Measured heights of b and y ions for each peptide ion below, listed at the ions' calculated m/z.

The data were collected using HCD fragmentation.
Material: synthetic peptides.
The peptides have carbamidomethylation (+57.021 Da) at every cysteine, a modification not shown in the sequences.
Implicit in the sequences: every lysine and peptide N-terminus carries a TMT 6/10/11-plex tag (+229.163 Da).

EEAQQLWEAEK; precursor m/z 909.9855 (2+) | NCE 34
mz:376.276 ab:100 = y1+
mz:576.355 ab:50 = y3+
mz:815.410 ab:50 = b5+
mz:359.213 ab:38 = b1+
mz:488.255 ab:38 = b2+
mz:891.477 ab:38 = y5+
mz:928.494 ab:38 = b6+
mz:1004.561 ab:38 = y6+
mz:505.318 ab:25 = y2+
mz:559.292 ab:25 = b3+
mz:687.351 ab:25 = b4+
mz:705.398 ab:25 = y4+
mz:1243.616 ab:25 = b8+
mz:1331.716 ab:25 = y9+
mz:1114.573 ab:12 = b7+
mz:1132.620 ab:12 = y7+
mz:1260.679 ab:12 = y8+
mz:1314.653 ab:12 = b9+
mz:1443.695 ab:12 = b10+

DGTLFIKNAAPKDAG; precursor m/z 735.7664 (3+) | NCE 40
mz:716.414 ab:100 = y5+
mz:763.419 ab:53 = b5+
mz:616.350 ab:50 = b4+
mz:345.197 ab:48 = b1+
mz:503.266 ab:47 = b3+
mz:674.405 ab:36 = b8++
mz:709.924 ab:29 = b9++
mz:617.384 ab:26 = b7++
mz:787.451 ab:25 = y6+
mz:876.503 ab:21 = b6+
mz:745.443 ab:19 = b10++
mz:402.219 ab:15 = b2+
mz:858.488 ab:15 = y7+
mz:972.531 ab:14 = y8+
mz:665.398 ab:11 = y9++
mz:619.361 ab:8 = y4+
mz:721.940 ab:6 = y10++
mz:931.051 ab:5 = y14++
mz:1233.761 ab:5 = b7+
mz:1347.804 ab:5 = b8+
mz:795.474 ab:4 = y11++
mz:1329.789 ab:3 = y9+
mz:1418.841 ab:3 = b9+
mz:358.711 ab:2 = y5++
mz:852.016 ab:2 = y12++
mz:902.540 ab:2 = y13++
mz:1489.878 ab:2 = b10+
mz:793.969 ab:1 = b11++

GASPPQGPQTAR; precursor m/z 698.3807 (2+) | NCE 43
mz:445.261 ab:100 = b3+
mz:358.229 ab:57 = b2+
mz:951.501 ab:48 = y9+
mz:175.119 ab:42 = y1+
mz:287.192 ab:39 = b1+
mz:767.425 ab:29 = b6+
mz:824.446 ab:23 = b7+
mz:854.448 ab:22 = y8+
mz:629.337 ab:21 = y6+
mz:1038.533 ab:15 = y10+
mz:246.156 ab:11 = y2+
mz:572.315 ab:10 = y5+
mz:476.254 ab:8 = y9++
mz:555.289 ab:8 = y11++
mz:347.204 ab:6 = y3+
mz:757.395 ab:6 = y7+
mz:1109.570 ab:6 = y11+
mz:427.728 ab:5 = y8++
mz:542.314 ab:5 = b4+
mz:1049.558 ab:3 = b9+
mz:379.201 ab:1 = y7++
mz:475.262 ab:1 = y4+
mz:1150.605 ab:1 = b10+

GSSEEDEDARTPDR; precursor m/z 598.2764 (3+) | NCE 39
mz:358.196 ab:100 = y6++
mz:175.119 ab:45 = y1+
mz:480.231 ab:17 = y8++
mz:809.855 ab:10 = b13++
mz:834.368 ab:10 = b6+
mz:590.298 ab:8 = b4+
mz:1078.437 ab:8 = b8+
mz:387.199 ab:7 = y3+
mz:415.709 ab:6 = y7++
mz:488.246 ab:6 = y4+
mz:461.256 ab:5 = b3+
mz:374.224 ab:3 = b2+
mz:537.744 ab:3 = y9++
mz:719.341 ab:3 = b5+
mz:287.192 ab:2 = b1+
mz:602.265 ab:2 = y10++
mz:653.291 ab:2 = b10++
mz:322.677 ab:1 = y5++
mz:963.410 ab:1 = b7+

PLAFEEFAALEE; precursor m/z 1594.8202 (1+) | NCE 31
mz:916.498 ab:100 = b6+
mz:1134.603 ab:86 = b8+
mz:1063.566 ab:83 = b7+
mz:511.344 ab:80 = b3+
mz:1205.640 ab:79 = b9+
mz:787.455 ab:72 = b5+
mz:440.307 ab:52 = b2+
mz:658.413 ab:52 = b4+
mz:1318.724 ab:26 = b10+
mz:1447.767 ab:11 = b11+
mz:327.223 ab:2 = b1+
mz:532.261 ab:1 = y5+

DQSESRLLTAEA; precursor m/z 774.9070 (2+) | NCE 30
mz:730.383 ab:100 = b11++
mz:345.197 ab:70 = b1+
mz:689.330 ab:40 = b4+
mz:466.735 ab:36 = b6++
mz:665.862 ab:32 = b10++
mz:630.343 ab:27 = b9++
mz:860.484 ab:27 = y8+
mz:579.819 ab:23 = b8++
mz:1204.617 ab:17 = y11+
mz:473.256 ab:15 = b2+
mz:523.277 ab:12 = b7++
mz:219.098 ab:10 = y2+
mz:560.288 ab:10 = b3+
mz:1076.558 ab:6 = y10+
mz:290.135 ab:5 = y3+
mz:391.182 ab:5 = y4+
mz:776.362 ab:4 = b5+
mz:989.526 ab:3 = y9+
mz:773.452 ab:2 = y7+
mz:1158.632 ab:2 = b8+
mz:504.266 ab:1 = y5+
mz:617.350 ab:1 = y6+
mz:1259.679 ab:1 = b9+
mz:1330.716 ab:1 = b10+

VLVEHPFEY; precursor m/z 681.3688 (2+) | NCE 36
mz:670.434 ab:100 = b4+
mz:404.250 ab:57 = b5++
mz:541.391 ab:31 = b3+
mz:442.323 ab:30 = b2+
mz:807.493 ab:28 = b5+
mz:329.239 ab:19 = b1+
mz:555.245 ab:10 = y4+
mz:452.776 ab:8 = b6++
mz:526.311 ab:7 = b7++
mz:590.832 ab:7 = b8++
mz:311.124 ab:3 = y2+
mz:458.192 ab:3 = y3+
mz:182.081 ab:2 = y1+

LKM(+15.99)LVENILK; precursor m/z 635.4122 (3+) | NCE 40
mz:489.360 ab:100 = y2+
mz:376.276 ab:80 = y1+
mz:845.529 ab:45 = y5+
mz:716.487 ab:35 = y4+
mz:651.896 ab:30 = b7++
mz:350.760 ab:27 = b2++
mz:602.444 ab:27 = y3+
mz:480.819 ab:19 = b4++
mz:343.254 ab:18 = b1+
mz:944.598 ab:18 = y6+
mz:424.277 ab:16 = b3++
mz:594.875 ab:15 = b6++
mz:530.354 ab:11 = b5++
mz:700.512 ab:10 = b2+
mz:1057.682 ab:10 = y7+
mz:1528.954 ab:8 = b9+
mz:708.438 ab:5 = b8++
mz:847.548 ab:4 = b3+
mz:764.980 ab:3 = b9++
mz:1302.786 ab:3 = b7+
mz:781.491 ab:2 = y9++
mz:1059.700 ab:2 = b5+

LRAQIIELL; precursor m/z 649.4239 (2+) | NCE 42
mz:527.335 ab:100 = b7++
mz:349.729 ab:74 = b4++
mz:462.813 ab:65 = b6++
mz:406.271 ab:62 = b5++
mz:245.186 ab:22 = y2+
mz:1053.662 ab:21 = b7+
mz:132.102 ab:20 = y1+
mz:811.535 ab:19 = b5+
mz:698.451 ab:14 = b4+
mz:570.393 ab:12 = b3+
mz:924.619 ab:8 = b6+
mz:343.254 ab:6 = b1+
mz:499.355 ab:6 = b2+
mz:583.877 ab:6 = b8++